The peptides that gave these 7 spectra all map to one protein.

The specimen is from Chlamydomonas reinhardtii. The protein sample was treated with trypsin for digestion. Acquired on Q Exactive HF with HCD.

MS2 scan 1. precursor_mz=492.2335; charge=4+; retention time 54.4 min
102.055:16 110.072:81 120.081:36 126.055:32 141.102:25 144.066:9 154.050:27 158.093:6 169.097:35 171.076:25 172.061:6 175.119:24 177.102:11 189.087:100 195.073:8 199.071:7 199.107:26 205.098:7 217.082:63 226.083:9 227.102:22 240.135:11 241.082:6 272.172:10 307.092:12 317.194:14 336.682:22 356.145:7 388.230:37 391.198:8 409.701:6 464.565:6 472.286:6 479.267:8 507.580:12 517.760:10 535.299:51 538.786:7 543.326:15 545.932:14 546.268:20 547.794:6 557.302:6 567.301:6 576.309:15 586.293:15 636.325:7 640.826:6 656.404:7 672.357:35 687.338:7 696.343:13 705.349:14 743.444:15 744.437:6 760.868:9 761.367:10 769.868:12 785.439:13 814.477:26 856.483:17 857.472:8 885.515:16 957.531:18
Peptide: SENPEEEGHTALHFAAAR 99%
Ions assigned: 102.055 E immonium; 110.072 H immonium; 120.081 F immonium; 158.093 y1-NH3; 175.119 y1; 189.087 a2; 199.071 b2-H2O; 199.107 int. PE-CO; 217.082 b2; 227.102 int. PE; 317.194 y3; 336.682 y6^2; 356.145 int. PEE; 388.230 y4; 409.701 y15^4; 479.267 y9^2; 535.299 y5; 538.786 y10-H2O^2; 545.932 y15^3; 546.268 y15^3 iso1; 547.794 y10^2; 567.301 y11-H2O^2; 576.309 y11^2; 640.826 y12^2; 672.357 y6; 696.343 y13-H2O^2; 705.349 y13^2; 760.868 y14-H2O^2; 761.367 y14-NH3^2; 769.868 y14^2; 785.439 y7; 856.483 y8; 957.531 y9

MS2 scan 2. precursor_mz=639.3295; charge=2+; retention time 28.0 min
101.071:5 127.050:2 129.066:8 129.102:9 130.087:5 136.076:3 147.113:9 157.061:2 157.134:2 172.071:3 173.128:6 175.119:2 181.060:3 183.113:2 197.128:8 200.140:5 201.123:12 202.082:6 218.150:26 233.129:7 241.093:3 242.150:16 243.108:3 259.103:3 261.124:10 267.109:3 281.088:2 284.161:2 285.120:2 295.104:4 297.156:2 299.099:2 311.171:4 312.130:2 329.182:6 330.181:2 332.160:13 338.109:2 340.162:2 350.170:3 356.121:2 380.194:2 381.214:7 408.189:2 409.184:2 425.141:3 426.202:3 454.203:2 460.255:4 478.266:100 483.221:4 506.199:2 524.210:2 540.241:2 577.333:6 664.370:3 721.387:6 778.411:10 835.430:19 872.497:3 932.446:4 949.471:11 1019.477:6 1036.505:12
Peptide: GALSNGGGSVPYAK 99%
Ions assigned: 101.071 a2; 129.066 b2; 129.102 y1-H2O; 130.087 y1-NH3; 136.076 Y immonium; 147.113 y1; 172.071 int. NG; 197.128 int. VP; 200.140 y2-H2O; 201.123 y2-NH3; 202.082 int. SN; 218.150 y2; 233.129 int. PY-CO; 241.093 int. SNG-H2O; 242.150 b3; 259.103 int. SNG; 261.124 int. PY; 284.161 int. SVP; 311.171 b4-H2O; 329.182 b4; 332.160 int. PYA; 381.214 y3; 426.202 b5-NH3; 460.255 y4-H2O; 478.266 y4; 483.221 b6-NH3; 540.241 b7-NH3; 577.333 y5; 664.370 y6; 721.387 y7; 778.411 y8; 835.430 y9; 932.446 y10-NH3; 949.471 y10; 1019.477 y11-NH3; 1036.505 y11

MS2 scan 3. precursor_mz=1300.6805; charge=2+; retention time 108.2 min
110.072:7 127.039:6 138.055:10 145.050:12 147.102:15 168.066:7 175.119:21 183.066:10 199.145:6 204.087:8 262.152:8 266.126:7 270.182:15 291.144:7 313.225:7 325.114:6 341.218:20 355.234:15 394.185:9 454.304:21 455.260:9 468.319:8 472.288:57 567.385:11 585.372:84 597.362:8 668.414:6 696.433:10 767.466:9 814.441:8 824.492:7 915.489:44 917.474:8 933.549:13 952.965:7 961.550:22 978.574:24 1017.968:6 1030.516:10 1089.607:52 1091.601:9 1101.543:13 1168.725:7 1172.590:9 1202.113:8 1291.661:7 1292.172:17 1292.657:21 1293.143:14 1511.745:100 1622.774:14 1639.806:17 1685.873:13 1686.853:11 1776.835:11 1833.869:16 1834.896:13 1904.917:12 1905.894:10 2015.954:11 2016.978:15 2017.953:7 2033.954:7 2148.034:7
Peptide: VVAALLEAGHQPNQAADTGGDIPLSR 99%
Ions assigned: 110.072 H immonium; 175.119 y1; 199.145 b2; 262.152 y2; 266.126 int. HQ; 270.182 b3; 313.225 a4; 341.218 b4; 355.234 int. VAAL; 394.185 int. AGHQ; 454.304 b5; 455.260 y4-NH3; 472.288 y4; 567.385 b6; 585.372 y5; 696.433 b7; 767.466 b8; 814.441 y8; 824.492 b9; 915.489 y9; 933.549 a10; 952.965 y19^2; 961.550 b10; 1030.516 y10; 1089.607 b11; 1101.543 y11; 1172.590 y12; 1291.661 parent-H2O^2; 1292.172 parent-NH3^2; 1511.745 y15; 1622.774 y16-NH3; 1639.806 y16; 1685.873 b17; 1833.869 y18; 1904.917 y19; 2015.954 b21; 2033.954 y20

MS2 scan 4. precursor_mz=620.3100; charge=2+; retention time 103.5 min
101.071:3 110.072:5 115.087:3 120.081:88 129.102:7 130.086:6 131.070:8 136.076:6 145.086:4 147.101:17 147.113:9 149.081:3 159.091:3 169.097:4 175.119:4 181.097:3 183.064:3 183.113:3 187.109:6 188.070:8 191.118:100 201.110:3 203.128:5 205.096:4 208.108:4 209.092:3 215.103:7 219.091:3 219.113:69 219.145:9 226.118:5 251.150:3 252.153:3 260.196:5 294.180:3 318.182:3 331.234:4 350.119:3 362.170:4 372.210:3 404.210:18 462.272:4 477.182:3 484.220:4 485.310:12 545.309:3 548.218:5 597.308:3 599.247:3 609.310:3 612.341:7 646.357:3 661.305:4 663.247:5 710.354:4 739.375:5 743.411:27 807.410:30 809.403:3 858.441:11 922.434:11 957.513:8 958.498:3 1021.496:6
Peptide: AFVDPTM[Oxidation]MALK 90% / AFVDPTMM[Oxidation]ALK 10%
Ions assigned for the first candidate: 120.081 F immonium; 129.102 y1-H2O; 130.086 y1-NH3; 147.113 y1; 187.109 int. VD-CO; 191.118 a2; 215.103 int. VD; 219.113 b2; 260.196 y2; 318.182 b3; 331.234 y3; 350.119 int. M[Oxidation]MA; 362.170 int. FVD; 372.210 y7-CH4SO^2; 404.210 y7^2; 462.272 y4; 477.182 int. PTM[Oxidation]M; 545.309 y5-CH4SO; 548.218 int. PTM[Oxidation]MA; 609.310 y5; 646.357 y6-CH4SO; 661.305 int. PTM[Oxidation]MAL; 710.354 y6; 743.411 y7-CH4SO; 807.410 y7; 858.441 y8-CH4SO; 922.434 y8; 957.513 y9-CH4SO; 1021.496 y9

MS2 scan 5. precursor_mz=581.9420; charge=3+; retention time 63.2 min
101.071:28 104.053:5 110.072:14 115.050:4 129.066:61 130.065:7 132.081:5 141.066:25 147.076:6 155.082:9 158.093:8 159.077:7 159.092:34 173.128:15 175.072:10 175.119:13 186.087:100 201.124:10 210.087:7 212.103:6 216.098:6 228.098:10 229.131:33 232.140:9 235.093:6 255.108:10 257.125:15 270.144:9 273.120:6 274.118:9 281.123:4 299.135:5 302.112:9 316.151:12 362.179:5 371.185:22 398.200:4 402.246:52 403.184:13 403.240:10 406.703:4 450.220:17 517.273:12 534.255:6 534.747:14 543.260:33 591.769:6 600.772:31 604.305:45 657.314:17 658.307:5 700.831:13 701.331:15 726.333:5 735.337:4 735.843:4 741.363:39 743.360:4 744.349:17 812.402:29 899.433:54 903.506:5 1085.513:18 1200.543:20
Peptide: AGGASSLDWSAHSDGLGR 99%
Ions assigned: 101.071 a2; 110.072 H immonium; 115.050 int. GG; 129.066 b2; 141.066 int. AS-H2O; 147.076 int. SS-CO; 158.093 a3; 159.077 int. AS; 159.092 W immonium; 173.128 int. SL-CO; 175.072 int. SS; 175.119 y1; 186.087 b3; 201.124 int. SL; 216.098 int. GAS; 229.131 a4; 232.140 y2; 257.125 b4; 273.120 int. GGAS; 274.118 int. WS; 302.112 int. DW; 316.151 int. SLD; 362.179 y7-H2O^2; 371.185 y7^2; 402.246 y4; 403.184 int. SSLD; 406.703 y8^2; 450.220 y9^2; 517.273 y5; 534.255 y10-H2O^2; 534.747 y10-NH3^2; 543.260 y10^2; 591.769 y11-H2O^2; 600.772 y11^2; 604.305 y6; 657.314 y12^2; 700.831 y13^2; 701.331 y13^2 iso1; 735.337 y14-H2O^2; 735.843 y14-H2O^2 iso1; 741.363 y7; 744.349 y14^2; 812.402 y8; 899.433 y9; 1085.513 y10; 1200.543 y11

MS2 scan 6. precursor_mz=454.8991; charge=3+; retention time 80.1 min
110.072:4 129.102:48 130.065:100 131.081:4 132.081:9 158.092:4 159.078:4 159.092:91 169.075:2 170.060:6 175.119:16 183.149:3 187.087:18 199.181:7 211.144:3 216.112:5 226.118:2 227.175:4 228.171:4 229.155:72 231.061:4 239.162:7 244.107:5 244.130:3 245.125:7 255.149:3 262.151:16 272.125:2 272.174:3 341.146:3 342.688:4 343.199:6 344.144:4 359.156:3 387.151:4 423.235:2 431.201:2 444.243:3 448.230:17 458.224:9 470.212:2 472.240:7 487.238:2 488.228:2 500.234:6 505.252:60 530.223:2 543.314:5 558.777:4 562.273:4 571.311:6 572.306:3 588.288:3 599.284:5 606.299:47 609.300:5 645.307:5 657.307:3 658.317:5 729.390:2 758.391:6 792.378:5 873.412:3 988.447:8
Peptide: VKDDIWTGWSR 98%
Ions assigned: 131.081 int. TG-CO; 158.092 y1-NH3; 159.078 int. TG; 159.092 W immonium; 175.119 y1; 211.144 b2-NH3; 216.112 int. GW-CO; 228.171 b2; 231.061 int. DD; 244.107 int. GW; 244.130 int. KD; 245.125 y2-NH3; 262.151 y2; 343.199 b3; 344.144 int. DDI; 359.156 int. KDD; 431.201 y3-NH3; 448.230 y3; 458.224 b4; 472.240 int. KDDI; 487.238 y4-H2O; 488.228 y4-NH3; 505.252 y4; 530.223 int. DDIW; 543.314 a5; 571.311 b5; 588.288 y5-H2O; 606.299 y5; 792.378 y6

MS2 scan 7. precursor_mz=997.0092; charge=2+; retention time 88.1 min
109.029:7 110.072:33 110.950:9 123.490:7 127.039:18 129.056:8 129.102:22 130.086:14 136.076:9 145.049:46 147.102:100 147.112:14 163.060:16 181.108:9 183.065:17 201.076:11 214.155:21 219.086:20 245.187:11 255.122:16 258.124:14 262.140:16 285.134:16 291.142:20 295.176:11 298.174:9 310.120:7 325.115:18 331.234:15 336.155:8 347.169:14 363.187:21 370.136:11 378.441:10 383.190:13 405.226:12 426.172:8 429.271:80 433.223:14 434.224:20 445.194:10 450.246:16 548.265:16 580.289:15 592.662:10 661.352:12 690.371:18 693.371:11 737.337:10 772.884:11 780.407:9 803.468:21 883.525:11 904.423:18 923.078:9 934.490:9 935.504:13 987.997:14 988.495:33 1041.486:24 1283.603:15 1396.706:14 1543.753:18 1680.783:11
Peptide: QIAHFLLEHGADINATDK 99%
Ions assigned: 110.072 H immonium; 129.102 y1-H2O; 130.086 y1-NH3; 147.112 y1; 214.155 a2; 262.140 y2; 295.176 b3-H2O; 363.187 y3; 433.223 b4-NH3; 434.224 y4; 450.246 b4; 548.265 y5; 580.289 b5-NH3; 661.352 y6; 693.371 b6-NH3; 780.407 b14^2; 904.423 y9; 935.504 b8-NH3; 987.997 parent-H2O^2; 988.495 parent-NH3^2; 1041.486 y10; 1283.603 y12; 1396.706 y13; 1543.753 y14

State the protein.
Flagellar associated protein (CHLRE_14g614850v5, A0A2K3CXH6).